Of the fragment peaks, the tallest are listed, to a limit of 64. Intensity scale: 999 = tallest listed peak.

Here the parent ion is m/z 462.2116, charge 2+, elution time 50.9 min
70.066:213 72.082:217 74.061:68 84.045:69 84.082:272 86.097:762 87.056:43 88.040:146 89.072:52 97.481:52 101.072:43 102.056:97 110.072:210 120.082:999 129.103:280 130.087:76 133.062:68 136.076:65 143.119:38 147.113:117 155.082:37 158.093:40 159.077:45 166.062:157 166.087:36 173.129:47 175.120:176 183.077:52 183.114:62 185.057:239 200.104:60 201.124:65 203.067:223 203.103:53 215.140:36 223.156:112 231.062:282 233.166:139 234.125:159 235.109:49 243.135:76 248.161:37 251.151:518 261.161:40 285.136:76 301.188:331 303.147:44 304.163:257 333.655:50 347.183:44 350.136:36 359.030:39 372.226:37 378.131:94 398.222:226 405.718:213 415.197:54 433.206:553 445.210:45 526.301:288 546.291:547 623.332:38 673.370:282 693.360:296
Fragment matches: y1 (175.120) | y2 (304.163) | y3 (433.206) | y4 (546.291) | y5 (693.360) | y5++ (347.183) | b2 (231.062) | b3 (378.131) | y1-NH3 (158.093) | y3-H2O (415.197) | a1 (88.040) | a2 (203.067) | a3 (350.136) | int. IE-CO (215.140) | int. FI-CO (233.166) | int. IE (243.135) | int. FI (261.161) | immonium E-H2O (84.045) | immonium L/I (86.097) | immonium E (102.056) | immonium F (120.082)
Potential peptides:
- DDFIEER | secure, 98%
Elemental formula: C39H58N10O16 | Explained intensity: 49% | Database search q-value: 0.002 | Neutral mass: 922.409 Da | Peptide ends: one end was not made by the enzyme | Stretches of unproven order: none

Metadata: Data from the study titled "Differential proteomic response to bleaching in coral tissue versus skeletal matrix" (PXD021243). Digestion protease: trypsin. MS2 spectra: HCD, acquired on Q Exactive.